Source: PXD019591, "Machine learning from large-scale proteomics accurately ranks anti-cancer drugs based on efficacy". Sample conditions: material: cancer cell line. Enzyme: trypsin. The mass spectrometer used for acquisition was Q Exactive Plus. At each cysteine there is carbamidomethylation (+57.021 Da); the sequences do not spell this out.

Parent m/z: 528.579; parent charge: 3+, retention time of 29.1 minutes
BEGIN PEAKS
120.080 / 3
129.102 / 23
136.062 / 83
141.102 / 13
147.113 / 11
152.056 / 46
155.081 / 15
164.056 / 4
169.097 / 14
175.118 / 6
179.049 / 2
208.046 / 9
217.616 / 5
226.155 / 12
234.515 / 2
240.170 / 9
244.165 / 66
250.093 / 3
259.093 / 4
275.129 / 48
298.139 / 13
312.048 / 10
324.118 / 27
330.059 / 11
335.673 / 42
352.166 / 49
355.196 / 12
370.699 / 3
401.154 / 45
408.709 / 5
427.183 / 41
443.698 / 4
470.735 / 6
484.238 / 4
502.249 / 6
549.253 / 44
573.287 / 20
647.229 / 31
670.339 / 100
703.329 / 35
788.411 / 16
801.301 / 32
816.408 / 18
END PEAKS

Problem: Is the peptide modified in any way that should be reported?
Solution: Yes. On the peptide: phosphorylation on S4.

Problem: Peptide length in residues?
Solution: Number of residues: 14.

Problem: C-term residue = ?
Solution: K, that is, lysine.

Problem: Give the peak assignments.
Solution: y1-H2O 129.102, internal-PA-CO 141.102, y1 147.113, internal-PG 155.081, internal-PA 169.097, b4-H3PO4^2+ 217.616, y2-H2O 226.155, y2 244.165, internal-EE 259.093, b5-H3PO4^2+ 275.129, internal-PAE 298.139, b5^2+ 324.118, y6^2+ 335.673, b7-H3PO4^2+ 352.166, y3-H2O 355.196, b7^2+ 401.154, b8-H3PO4^2+ 408.709, internal-PAEE 427.183, y4-H2O 484.238, y4 502.249, b5-H3PO4 549.253, y5 573.287, b5 647.229, y6 670.339, b7-H3PO4 703.329, b7 801.301, b8-H3PO4 816.408

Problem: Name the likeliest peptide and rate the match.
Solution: HRAS[Phospho]DPGLPAEEPK
Assignment confidence: very high

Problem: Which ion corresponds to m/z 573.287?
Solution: The ion at m/z 573.287 is y5, corresponding to the last 5 residues (AEEPK), charge 1+.